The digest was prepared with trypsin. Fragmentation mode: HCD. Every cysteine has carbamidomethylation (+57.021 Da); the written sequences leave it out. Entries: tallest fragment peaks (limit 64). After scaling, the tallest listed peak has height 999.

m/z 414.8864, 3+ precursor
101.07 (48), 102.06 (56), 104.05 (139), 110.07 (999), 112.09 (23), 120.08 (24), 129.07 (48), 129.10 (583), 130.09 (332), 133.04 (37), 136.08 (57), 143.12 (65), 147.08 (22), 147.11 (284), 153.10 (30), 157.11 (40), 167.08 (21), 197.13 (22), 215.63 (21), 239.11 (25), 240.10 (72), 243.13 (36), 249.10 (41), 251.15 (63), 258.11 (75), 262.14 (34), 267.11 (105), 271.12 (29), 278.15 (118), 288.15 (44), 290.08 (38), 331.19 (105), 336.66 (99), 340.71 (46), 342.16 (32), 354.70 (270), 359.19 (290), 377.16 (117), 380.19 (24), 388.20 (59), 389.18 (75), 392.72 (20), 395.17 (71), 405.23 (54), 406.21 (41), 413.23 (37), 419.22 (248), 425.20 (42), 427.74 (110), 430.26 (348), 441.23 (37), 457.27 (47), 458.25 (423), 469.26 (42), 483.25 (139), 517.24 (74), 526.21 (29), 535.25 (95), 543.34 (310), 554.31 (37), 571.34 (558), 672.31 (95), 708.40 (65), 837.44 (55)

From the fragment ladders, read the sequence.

For precursor m/z 414.8864 and charge 3+: neutral mass 1241.637 Da.

y series | from C-terminus | start H2O + H+ (19.018):
y1 147.11: +128.09 = K
y2 278.15: +131.04 = M
y3 406.21: +128.06 = Q
y4 535.25: +129.04 = E
y5 672.31: +137.06 = H
From the last y ion to the intact peptide (MH+): 570.33 = a stretch of undetermined residues

Series: b; read from: N-terminus; start: a proton (1.007):
b2 288.15: +287.14 = tentatively M + R, or T + W, order unknown
b3 359.19: +71.04 = A
b4 458.25: +99.06 = V
b5 571.34: +113.09 = L/I
b6 708.40: +137.06 = H
b7 837.44: +129.04 = E
From the last b ion up to MH+ less water: 387.19 = a stretch of undetermined residues

These steps get as far as <287.14>AVLHEQMK, leaving the gaps open. Read L as L or I.

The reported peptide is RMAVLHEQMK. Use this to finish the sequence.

The gap of 287.14 is RM, calculated 287.142.
The whole peptide comes to 1241.637 Da, against 1241.637 measured.

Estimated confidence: 0.99
Peak assignments:
m/z 110.07: H immonium
m/z 129.10: y1-H2O
m/z 571.34: b5
m/z 458.25: b4
m/z 430.26: a4
m/z 130.09: y1-NH3
m/z 543.34: a5
m/z 359.19: b3
m/z 147.11: y1
m/z 354.70: b6++
m/z 419.22: b7++
m/z 483.25: b8++
m/z 104.05: M immonium
m/z 278.15: y2
m/z 377.16: internal HEQ-H2O
m/z 331.19: a3
m/z 267.11: internal HE
m/z 336.66: y5++
m/z 672.31: y5
m/z 535.25: y4
m/z 389.18: y3-NH3
m/z 258.11: internal EQ
m/z 517.24: y4-H2O
m/z 240.10: internal EQ-H2O
m/z 395.17: internal HEQ
m/z 708.40: b6
m/z 251.15: internal LH
m/z 388.20: y3-H2O
m/z 102.06: E immonium
m/z 837.44: b7
m/z 101.07: Q immonium
m/z 288.15: b2
m/z 406.21: y3
m/z 249.10: internal HE-H2O
m/z 441.23: b4-NH3
m/z 554.31: b5-NH3
m/z 342.16: b3-NH3
m/z 526.21: internal HEQM
m/z 271.12: b2-NH3
m/z 239.11: internal HE-CO
m/z 380.19: internal LHE
m/z 112.09: R-NH3 immonium